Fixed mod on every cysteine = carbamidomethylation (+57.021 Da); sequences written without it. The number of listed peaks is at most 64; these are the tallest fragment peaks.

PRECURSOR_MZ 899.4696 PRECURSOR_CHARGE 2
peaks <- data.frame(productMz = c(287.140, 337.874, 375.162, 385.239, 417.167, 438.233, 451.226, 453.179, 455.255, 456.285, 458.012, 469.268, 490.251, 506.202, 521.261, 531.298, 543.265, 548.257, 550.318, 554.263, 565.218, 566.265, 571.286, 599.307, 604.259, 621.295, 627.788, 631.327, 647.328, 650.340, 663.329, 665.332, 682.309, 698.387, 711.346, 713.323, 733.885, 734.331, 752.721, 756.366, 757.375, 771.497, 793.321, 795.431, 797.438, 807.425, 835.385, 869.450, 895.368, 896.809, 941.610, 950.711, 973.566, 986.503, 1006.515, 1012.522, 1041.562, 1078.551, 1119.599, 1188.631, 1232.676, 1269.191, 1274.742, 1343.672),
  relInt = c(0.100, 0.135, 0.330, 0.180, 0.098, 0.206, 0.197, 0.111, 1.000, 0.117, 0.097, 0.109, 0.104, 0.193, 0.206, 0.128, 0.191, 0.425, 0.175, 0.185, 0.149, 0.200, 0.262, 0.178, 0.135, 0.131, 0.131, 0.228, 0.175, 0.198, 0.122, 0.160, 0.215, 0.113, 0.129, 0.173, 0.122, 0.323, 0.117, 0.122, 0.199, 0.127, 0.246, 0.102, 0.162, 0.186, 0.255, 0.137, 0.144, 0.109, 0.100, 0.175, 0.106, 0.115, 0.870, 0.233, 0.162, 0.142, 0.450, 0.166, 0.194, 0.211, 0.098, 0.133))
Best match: SMISFLLHLWDPNPK [99%]
Modified residues: none
Molecular formula: C85H128N20O21S
Theoretical neutral mass: 1796.9284 Da
Backbone bonds with an ion: 7 of 14
Source protein: Maestro heat-like repeat-containing protein family member 2B (Mroh2b, Q7M6Y6)
Residues: 1429-1443
Neutral mass: 1796.925 Da
Residues the ladder does not order: S1-I3, S4-F5, W10-D11, P12-K15
Matched peaks: y4 at 455.26, y6 at 756.37, y7 at 869.45, y8 at 1006.52, y9 at 1119.60, y10 at 1232.68, y12^2+ at 733.89, b5 at 566.27, b11 at 1343.67, y4-17 at 438.23, b5-18 at 548.26, b11-18^2+ at 663.33

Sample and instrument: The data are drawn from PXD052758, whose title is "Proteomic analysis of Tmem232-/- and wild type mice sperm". Sample species: Mus musculus. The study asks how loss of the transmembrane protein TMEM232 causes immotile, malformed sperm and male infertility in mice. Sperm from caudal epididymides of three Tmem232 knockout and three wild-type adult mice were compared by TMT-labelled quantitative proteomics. Sample details: material: sperm from caudal epididymis; time: 8 weeks old; multiplexed genotypes: Tmem232 knockout and wild type. Proteins were proteolysed with trypsin. The measurements were made on timsTOF Pro. Multiply charged fragments may be listed at their singly charged m/z, since the data were charge-deconvoluted.